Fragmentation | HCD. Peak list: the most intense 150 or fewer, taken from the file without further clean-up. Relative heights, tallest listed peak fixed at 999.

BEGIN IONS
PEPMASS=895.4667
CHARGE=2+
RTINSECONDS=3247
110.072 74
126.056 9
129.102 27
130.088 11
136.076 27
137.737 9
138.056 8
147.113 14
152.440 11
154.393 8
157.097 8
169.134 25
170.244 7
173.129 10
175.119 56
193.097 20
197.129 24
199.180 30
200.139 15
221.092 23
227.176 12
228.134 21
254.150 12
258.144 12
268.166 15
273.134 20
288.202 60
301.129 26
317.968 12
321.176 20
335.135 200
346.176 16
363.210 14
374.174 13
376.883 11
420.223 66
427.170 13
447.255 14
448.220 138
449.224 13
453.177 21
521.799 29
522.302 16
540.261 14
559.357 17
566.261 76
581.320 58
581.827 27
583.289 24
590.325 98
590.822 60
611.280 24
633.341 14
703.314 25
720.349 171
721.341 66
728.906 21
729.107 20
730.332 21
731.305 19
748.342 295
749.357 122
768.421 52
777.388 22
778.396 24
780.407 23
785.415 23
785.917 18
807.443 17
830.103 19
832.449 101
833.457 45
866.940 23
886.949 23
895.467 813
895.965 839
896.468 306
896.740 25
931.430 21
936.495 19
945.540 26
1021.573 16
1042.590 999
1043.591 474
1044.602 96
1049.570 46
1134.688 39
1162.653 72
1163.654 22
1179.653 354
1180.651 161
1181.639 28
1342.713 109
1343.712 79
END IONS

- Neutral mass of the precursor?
  Mass (neutral) 1788.919 Da, computed as (m/z − 1.00728) × 2.

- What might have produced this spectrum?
  1. GYNLYHPLGSELASIR (confident)

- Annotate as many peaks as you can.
  imm H 110.072 | imm Y 136.076 | y(1) 175.119 | a(2) 193.097 | int(NL-CO) 200.139 | b(2) 221.092 | int(NL) 228.134 | int(LGS) 258.144 | int(PLG) 268.166 | int(YH-CO) 273.134 | y(2) 288.202 | int(YH) 301.129 | b(3) 335.135 | a(4) 420.223 | b(4) 448.220 | b(4) M+1 449.224 | y(10)^2 521.799 | y(10)^2 M+1 522.302 | y(5) 559.357 | y(11)-H2O^2 581.320 | y(11)-H2O^2 M+1 581.827 | a(5) 583.289 | y(11)^2 590.325 | y(11)^2 M+1 590.822 | b(5) 611.280 | a(6) 720.349 | b(6)-H2O 730.332 | b(6)-NH3 731.305 | b(6) 748.342 | y(14)^2 785.415 | y(14)^2 M+1 785.917 | y(8) 832.449 | y(8) M+1 833.457 | prec-NH3^2 886.949 | prec^2 895.467 | prec^2 M+1 895.965 | prec^2 M+2 896.468 | y(9) 945.540 | y(10) 1042.590 | y(10) M+1 1043.591 | y(10) M+2 1044.602 | y(11) 1179.653 | y(11) M+1 1180.651 | y(12) 1342.713 | y(12) M+1 1343.712

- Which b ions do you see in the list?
  b2, b3, b4, b5 and b6.

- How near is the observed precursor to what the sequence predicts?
  Theoretical m/z = 895.4652, thus error = +1.7 ppm.

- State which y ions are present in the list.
  y1, y2, y5, y8, y9, y10, y11, y12 and y14.